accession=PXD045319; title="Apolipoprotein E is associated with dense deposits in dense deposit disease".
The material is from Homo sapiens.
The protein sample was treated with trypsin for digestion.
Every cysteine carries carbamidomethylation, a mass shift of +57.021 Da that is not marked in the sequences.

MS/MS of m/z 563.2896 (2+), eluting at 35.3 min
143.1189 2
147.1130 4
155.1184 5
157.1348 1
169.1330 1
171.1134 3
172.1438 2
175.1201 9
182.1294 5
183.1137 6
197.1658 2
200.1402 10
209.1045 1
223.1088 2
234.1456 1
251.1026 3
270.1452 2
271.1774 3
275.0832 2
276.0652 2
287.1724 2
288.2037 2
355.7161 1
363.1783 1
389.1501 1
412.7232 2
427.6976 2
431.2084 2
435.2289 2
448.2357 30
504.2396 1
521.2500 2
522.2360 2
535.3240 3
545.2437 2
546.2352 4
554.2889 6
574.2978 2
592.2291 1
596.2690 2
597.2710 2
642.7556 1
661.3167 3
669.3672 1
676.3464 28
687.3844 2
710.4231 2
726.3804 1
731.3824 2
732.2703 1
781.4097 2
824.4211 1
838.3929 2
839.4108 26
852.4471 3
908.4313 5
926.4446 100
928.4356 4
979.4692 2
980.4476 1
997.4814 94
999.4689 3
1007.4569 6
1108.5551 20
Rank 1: KASYLDCIR
ID confidence: firm, 99%
Modified residues: only the fixed ones | Formula: C48H80N14O15S | Monoisotopic mass: 1124.5648 Da | Matched intensity: 78% | Bonds covered: 7 of 8 | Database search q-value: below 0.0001 | From protein: Serotransferrin (TF, P02787) | Taxon: Homo sapiens | Neutral mass: 1124.565 Da
Peak labels: 926.4446 -> y7; 997.4814 -> y8; 448.2357 -> y3; 676.3464 -> y5; 839.4108 -> y6; 200.1402 -> b2; 175.1201 -> y1; 554.2889 -> parent-H2O(2+); 183.1137 -> b2-NH3; 908.4313 -> y7-H2O; 182.1294 -> b2-H2O; 546.2352 -> y4-NH3; 661.3167 -> b6-NH3; 251.1026 -> SY internal; 271.1774 -> y2-NH3; 979.4692 -> y8-H2O; 431.2084 -> y3-NH3; 223.1088 -> SY-CO internal; 276.0652 -> DC internal; 435.2289 -> ASYL internal; 287.1724 -> b3; 288.2037 -> y2; 270.1452 -> b3-NH3; 172.1438 -> a2; 389.1501 -> LDC internal; 980.4476 -> y8-NH3